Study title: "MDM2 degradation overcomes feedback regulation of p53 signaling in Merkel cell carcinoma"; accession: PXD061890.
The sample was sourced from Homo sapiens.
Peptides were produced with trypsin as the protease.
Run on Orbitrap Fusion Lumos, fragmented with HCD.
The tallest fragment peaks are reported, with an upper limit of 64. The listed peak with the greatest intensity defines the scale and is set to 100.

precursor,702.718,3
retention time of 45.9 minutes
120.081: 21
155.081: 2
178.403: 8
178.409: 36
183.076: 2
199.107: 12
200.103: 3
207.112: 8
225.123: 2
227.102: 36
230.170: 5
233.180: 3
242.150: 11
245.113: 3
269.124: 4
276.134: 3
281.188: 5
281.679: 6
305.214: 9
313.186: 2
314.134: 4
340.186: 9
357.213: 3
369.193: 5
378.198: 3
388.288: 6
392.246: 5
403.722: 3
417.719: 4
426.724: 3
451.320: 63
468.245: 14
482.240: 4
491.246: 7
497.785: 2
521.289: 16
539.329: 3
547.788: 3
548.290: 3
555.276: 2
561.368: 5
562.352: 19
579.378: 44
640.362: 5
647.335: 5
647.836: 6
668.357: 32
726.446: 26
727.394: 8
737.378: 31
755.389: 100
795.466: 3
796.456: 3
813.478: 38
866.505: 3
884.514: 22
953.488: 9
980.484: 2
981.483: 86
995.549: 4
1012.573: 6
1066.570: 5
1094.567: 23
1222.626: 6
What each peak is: 451.32 = y1 +K[TMTpro], 579.38 = y2 +Q, 726.45 = y3 +F, 813.48 = y4 +S, 884.51 = y5 +A, 1012.57 = y6 +Q, 392.25 = b1 +[TMTpro]-S, 521.29 = b2 +E, 668.36 = b3 +F, 755.39 = b4 +S, 981.48 = b6 +PE, 1094.57 = b7 +L, 1222.63 = b8 +Q, 561.37 = y2-H2O, 562.35 = y2-NH3, 281.68 = y2-NH3(2+), 795.47 = y4-H2O, 796.46 = y4-NH3, 866.51 = y5-H2O, 995.55 = y6-NH3, 497.79 = y6-H2O(2+), 737.38 = b4-H2O, 640.36 = a3, 727.39 = a4, 953.49 = a6, 1066.57 = a7, 199.11 = int. PE-CO, 200.10 = int. QA, 227.10 = int. PE, 242.15 = int. LQ, 276.13 = int. FQ, 313.19 = int. LQA, 314.13 = int. SPE, 340.19 = int. PEL, 468.25 = int. PELQ, 120.08 = Imm-F, 305.21 = whole tag
Sequences that fit:
- [TMTpro]-SEFSPELQASFQK[TMTpro] | 99%
Mods: a TMTpro tag on the N-terminus and a TMTpro tag on K13
Chemical formula: C83[13C]14H150N18[15N]4O29
Backbone bonds with an ion: 11 of 12
Protein match: Hemoglobin fetal subunit beta (P02081)
Protein positions: 119-131
Organism: Bos taurus
Precursor neutral mass: 2105.132 Da
Peptide ends: one end was not made by the enzyme